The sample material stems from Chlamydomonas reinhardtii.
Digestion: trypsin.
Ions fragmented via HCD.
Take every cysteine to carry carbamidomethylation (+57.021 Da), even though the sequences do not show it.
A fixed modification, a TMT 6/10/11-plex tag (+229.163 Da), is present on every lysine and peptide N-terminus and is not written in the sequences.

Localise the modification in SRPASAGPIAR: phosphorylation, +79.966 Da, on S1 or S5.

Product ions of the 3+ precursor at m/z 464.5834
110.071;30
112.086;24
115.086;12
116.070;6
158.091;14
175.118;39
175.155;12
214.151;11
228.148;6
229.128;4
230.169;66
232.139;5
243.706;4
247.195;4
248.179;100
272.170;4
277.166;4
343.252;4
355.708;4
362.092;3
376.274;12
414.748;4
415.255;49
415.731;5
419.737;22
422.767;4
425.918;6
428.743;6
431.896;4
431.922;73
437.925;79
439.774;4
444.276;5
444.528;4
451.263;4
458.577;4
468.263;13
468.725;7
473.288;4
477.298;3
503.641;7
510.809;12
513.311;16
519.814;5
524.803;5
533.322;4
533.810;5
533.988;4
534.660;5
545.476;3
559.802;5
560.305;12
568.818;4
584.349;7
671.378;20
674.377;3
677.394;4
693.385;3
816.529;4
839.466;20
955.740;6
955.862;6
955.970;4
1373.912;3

The ions y7+ at 671.378 and y9+ at 839.466 fit S1 and not S5. The site turns out to be S1: S[Phospho]RPASAGPIAR.

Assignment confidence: 99%
Matched peaks: immonium R-NH3 at 112.086, y1-NH3+ at 158.091, y1+ at 175.118, b2-H3PO4++ at 228.148, y2-NH3+ at 229.128, intact tag at 230.169, b5-H3PO4++ at 355.708, b7-H3PO4++ at 419.737, p-H3PO4+++ at 431.922, p-H2O+++ at 458.577, b8-H3PO4++ at 468.263, b7++ at 468.725, y5+ at 513.311, b9-H3PO4++ at 524.803, y6+ at 584.349, y7+ at 671.378, y9+ at 839.466